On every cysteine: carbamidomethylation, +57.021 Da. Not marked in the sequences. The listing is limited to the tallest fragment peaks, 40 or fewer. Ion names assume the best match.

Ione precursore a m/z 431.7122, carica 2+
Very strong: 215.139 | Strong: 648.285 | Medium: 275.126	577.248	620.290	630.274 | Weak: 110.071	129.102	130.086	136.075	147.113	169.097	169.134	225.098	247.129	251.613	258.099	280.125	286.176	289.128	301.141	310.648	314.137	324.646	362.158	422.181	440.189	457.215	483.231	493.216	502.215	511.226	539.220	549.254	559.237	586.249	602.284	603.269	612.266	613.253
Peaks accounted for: y2 215.139 | b7 648.285 | a7 620.290 | b2 275.126 | b7-H2O 630.274 | b6 577.248 | immonium H 110.071 | b6-H2O 559.237 | b6 2+ 289.128 | b7 2+ 324.646 | a2 247.129 | b6-H2O 2+ 280.125 | internal HS 225.098 | b3 362.158 | b5-H2O 502.215 | a6 549.254 | y3 286.176 | internal AP 169.097 | b5-H2O 2+ 251.613
Sequence: HHSGTGAPV (95%)
Calculated mass: 861.4093 Da | Explained intensity: 79% | Backbone bonds with an ion: 4 of 8 | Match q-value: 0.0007 | Species: Danio rerio | Order not shown by the fragments: G4-G6, P8-V9

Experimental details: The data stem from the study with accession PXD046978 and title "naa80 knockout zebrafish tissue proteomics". Biological source: Danio rerio. Experimental condition: material: gut; genotype: wild type. Protease: trypsin. MS instrument: Orbitrap Exploris 480 | fragmentation: HCD.